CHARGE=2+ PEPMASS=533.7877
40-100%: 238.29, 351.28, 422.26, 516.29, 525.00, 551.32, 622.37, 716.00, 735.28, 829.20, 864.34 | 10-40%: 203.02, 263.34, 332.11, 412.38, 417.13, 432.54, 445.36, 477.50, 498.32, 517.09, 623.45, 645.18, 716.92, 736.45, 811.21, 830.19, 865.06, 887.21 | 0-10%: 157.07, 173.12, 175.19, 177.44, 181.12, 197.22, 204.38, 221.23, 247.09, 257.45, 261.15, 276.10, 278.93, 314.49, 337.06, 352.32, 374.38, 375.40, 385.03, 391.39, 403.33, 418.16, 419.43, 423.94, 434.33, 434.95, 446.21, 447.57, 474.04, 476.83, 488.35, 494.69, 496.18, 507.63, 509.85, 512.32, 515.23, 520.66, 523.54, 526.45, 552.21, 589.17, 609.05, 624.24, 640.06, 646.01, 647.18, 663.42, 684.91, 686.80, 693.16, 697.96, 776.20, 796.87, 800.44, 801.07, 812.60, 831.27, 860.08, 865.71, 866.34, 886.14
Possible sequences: {"AMEIAEALGR[Label:13C(6)]": 0.99}
Modified residues: a heavy SILAC label on R10; Monoisotopic mass: 1065.5584 Da; Precursor error: +2.3 ppm; Share of listed intensity explained: 67%; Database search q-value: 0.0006; Precursor neutral mass: 1065.561 Da; Stretches of unproven order: A1-M2
Ion assignments:
181.12  y1
238.29  y2
351.28  y3
422.26  y4
551.32  y5
622.37  y6
735.28  y7
864.34  y8
203.02  b2
332.11  b3
445.36  b4
516.29  b5
645.18  b6
829.20  b8
175.19  a2
417.13  a4
498.32  b5-18 or y9^2
525.00  prec-18^2
352.32  y3 13C
446.21  b4 13C
552.21  y5 13C
623.45  y6 13C
646.01  b6 13C
736.45  y7 13C
830.19  b8 13C

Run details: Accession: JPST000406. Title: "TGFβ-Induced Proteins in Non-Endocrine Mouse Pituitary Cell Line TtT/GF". The biological material was derived from Mus musculus. Recorded for this sample: strain: TtT/GF; material: cultured cells; silac mix: vehicle (light) and SB431542 TGFβ receptor I inhibitor (heavy); fraction: fraction 4. The sample was digested using trypsin. Data were collected on LTQ Orbitrap. Fragment tolerance: 0.5 m/z.